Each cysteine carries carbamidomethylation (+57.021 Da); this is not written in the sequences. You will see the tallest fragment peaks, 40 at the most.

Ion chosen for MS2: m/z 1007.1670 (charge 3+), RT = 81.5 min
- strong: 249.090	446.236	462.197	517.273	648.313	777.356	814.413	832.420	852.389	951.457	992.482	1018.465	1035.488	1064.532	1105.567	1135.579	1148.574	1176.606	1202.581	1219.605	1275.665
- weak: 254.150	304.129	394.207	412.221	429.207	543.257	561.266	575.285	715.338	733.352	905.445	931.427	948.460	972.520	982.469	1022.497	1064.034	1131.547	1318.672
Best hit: GTISAYGTVPFSTGSFQVAISK(carb)EMAPSSR
How sure: tentative
Fragment ions: {"y4": 446.236, "y5": 517.273, "y6": 648.313, "y7": 777.356, "y8": 948.460, "y9": 1035.488, "y10": 1148.574, "y11": 1219.605, "y12": 1318.672, "y4-NH3": 429.207, "y8-NH3": 931.427, "y9-NH3": 1018.465, "y10-NH3": 1131.547, "y11-NH3": 1202.581, "b3-H2O": 254.150, "b5-H2O": 412.221, "b6-H2O": 575.285, "b8-H2O": 733.352, "b9-H2O": 832.420}

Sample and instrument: Taxon: Dreissena polymorpha. Proteins were subjected to digestion with trypsin. Measurements were performed with Q Exactive HF as the instrument.